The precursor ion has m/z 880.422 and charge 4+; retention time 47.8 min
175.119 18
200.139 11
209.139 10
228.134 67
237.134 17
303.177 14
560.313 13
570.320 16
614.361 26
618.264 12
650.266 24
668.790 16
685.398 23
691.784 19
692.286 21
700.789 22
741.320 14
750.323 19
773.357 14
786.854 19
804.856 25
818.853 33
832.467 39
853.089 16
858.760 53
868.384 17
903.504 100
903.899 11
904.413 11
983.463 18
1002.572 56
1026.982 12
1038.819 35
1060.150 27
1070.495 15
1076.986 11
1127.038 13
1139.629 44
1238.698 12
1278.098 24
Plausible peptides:
#1 INIPGNM[+15.9949]AHSSQLSSPGFC[+57.0215]NTFRPVDDKEQR - high, 90%
Modified residues: oxidation on M7 and carbamidomethylation on C19; Elemental formula: C148H232N46O50S2; Share of listed intensity explained: 24%; From protein: PHD and RING finger domain-containing protein 1 (PHRF1, Q9P1Y6); Protein positions: 779-809; Species: Homo sapiens; Order not shown by the fragments: I1-N2, P4-H9, S10-Q12, P16-D27, K28-E29
Fragment matches: [(175.119, "y1"), (200.139, "a2"), (228.134, "b2"), (303.177, "y2"), (560.313, "y4"), (983.463, "y16(2+)"), (1026.982, "y17(2+)"), (1060.150, "y28(3+)"), (1070.495, "y18(2+)"), (1127.038, "y19(2+)"), (1278.098, "y22(2+)")]

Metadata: Species sampled: Homo sapiens. Recorded for this sample: clinical group: histologically normal; time: fetal; material: ovary; extract: basic reversed-phase peptide fractionation; method: basic reversed-phase fractionation, LTQ Orbitrap Elite; fraction: 15. Enzymatic digestion was performed using trypsin. The data were collected using HCD fragmentation.